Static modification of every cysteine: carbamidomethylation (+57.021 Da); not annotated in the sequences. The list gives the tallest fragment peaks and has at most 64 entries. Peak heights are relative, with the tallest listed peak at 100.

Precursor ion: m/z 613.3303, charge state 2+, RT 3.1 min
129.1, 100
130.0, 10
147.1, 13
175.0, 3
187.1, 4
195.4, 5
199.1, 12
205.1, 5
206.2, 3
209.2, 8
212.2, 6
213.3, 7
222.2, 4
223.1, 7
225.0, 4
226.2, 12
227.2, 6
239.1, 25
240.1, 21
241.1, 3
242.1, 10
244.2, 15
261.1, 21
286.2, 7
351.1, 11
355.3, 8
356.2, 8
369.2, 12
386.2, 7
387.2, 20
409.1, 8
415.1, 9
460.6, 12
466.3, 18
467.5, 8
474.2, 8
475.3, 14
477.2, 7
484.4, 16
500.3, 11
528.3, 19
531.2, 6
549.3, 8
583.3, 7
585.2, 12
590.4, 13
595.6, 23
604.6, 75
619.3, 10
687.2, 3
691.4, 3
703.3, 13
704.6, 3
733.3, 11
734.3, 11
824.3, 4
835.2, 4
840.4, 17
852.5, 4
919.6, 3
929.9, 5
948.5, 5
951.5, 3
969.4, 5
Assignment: QKEHLDTLNK - very strong
Modified residues: none
Precursor error: -0.2 ppm
Explained intensity: 48%
Bonds covered: 9 of 9
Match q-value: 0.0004
Precursor neutral mass: 1224.646 Da
Fragment ions:
ion	m/z
y1-H2O	129.1
parent-H2O++	604.6
b2-H2O	239.1
y2	261.1
y7	840.4
y4	475.3
y1	147.1
y5	590.4
y6	703.3
b3-NH3	369.2
b6-H2O	733.3
b5-NH3	619.3
y3-H2O	356.2
y9++	549.3
b3	386.2
y8	969.4
b8-NH3	948.5
b7	852.5
y8-H2O	951.5

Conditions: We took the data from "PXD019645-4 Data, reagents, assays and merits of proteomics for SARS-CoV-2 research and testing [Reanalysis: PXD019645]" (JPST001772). Protein cleavage by trypsin. Spectra from Orbitrap Fusion Lumos. The fragment scans are low resolution (about ±0.5 m/z).